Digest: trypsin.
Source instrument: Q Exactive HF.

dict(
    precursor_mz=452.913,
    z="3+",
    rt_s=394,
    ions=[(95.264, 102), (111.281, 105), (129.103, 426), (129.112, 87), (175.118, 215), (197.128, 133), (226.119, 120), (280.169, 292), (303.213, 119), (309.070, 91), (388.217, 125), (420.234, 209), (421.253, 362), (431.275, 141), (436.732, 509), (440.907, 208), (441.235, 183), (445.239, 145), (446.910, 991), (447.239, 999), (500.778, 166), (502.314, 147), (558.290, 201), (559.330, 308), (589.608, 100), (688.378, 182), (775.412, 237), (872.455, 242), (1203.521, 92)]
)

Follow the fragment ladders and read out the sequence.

Precursor at m/z 452.913 and 3+, hence neutral mass 1355.717 Da.

The y ladder begins at 19.018 (water plus a proton) and is read from the C-terminus:
y1 175.118: +156.100 = R
y2 303.213: +128.095 = K
y3 431.275: +128.062 = Q
y4 502.314: +71.039 = A
y5 559.330: +57.016 = G
y6 688.378: +129.048 = E
y7 775.412: +87.034 = S
y8 872.455: +97.043 = P
Going from the last y ion to the whole peptide (MH+): 484.27 = a gap, left open

Reading, N- to C-terminus: [gap 484.27]PSEGAQKR (unresolved stretches are given as masses).

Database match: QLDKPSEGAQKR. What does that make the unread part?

484.27 = QLDK (calculated 484.265)
The whole peptide comes to 1355.716 Da, against 1355.717 measured.

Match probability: 0.99
Identified fragments:
ion	m/z
y1 +R	175.118
y2 +K	303.213
y3 +Q	431.275
y4 +A	502.314
y5 +G	559.330
y5²⁺	280.169
y6 +E	688.378
y7 +S	775.412
y8 +P	872.455
y8²⁺	436.732
y9²⁺ +K	500.778
y10²⁺ +D	558.290
p-H2O³⁺	446.910
p-NH3³⁺	447.239
imm. R	129.112